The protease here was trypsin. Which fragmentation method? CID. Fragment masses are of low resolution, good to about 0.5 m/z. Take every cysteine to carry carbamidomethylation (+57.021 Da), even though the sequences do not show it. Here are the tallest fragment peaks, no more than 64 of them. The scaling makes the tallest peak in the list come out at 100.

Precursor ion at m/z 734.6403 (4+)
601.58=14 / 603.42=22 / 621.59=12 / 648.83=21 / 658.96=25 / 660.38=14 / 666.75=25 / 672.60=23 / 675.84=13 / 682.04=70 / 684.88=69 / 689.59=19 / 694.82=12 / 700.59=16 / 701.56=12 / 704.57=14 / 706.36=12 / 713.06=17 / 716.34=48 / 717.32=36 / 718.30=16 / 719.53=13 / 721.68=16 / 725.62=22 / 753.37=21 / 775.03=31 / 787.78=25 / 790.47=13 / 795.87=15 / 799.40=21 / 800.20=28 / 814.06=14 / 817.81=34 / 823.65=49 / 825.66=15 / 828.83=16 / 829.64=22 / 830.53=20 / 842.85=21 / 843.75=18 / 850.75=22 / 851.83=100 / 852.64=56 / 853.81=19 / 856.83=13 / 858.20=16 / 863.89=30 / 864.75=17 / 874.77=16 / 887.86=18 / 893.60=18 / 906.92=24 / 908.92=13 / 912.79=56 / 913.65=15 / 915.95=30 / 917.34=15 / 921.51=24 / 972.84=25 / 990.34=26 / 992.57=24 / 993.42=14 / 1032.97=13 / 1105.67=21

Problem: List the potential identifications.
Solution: SLGQHDAAIVLKETELSGEKLIEALDR 0.99

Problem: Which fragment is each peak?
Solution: 603.42 = y5; 716.34 = y6; 829.64 = y7; 851.83 = y15^2; 972.84 = y17^2; 912.79 = y25^3; 893.60 = b9; 992.57 = b10; 1105.67 = b11; 990.34 = b19^2; 682.04 = b13^2 or y18^3; 993.42 = b10 isotope

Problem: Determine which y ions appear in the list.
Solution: y5, y6, y7, y15, y17 and y25.

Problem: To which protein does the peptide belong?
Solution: UDP-N-acetylglucosamine--N-acetylmuramyl-(pentapeptide) pyrophosphoryl-undecaprenol N-acetylglucosamine transferase (murG, P37585), residues 301 to 327.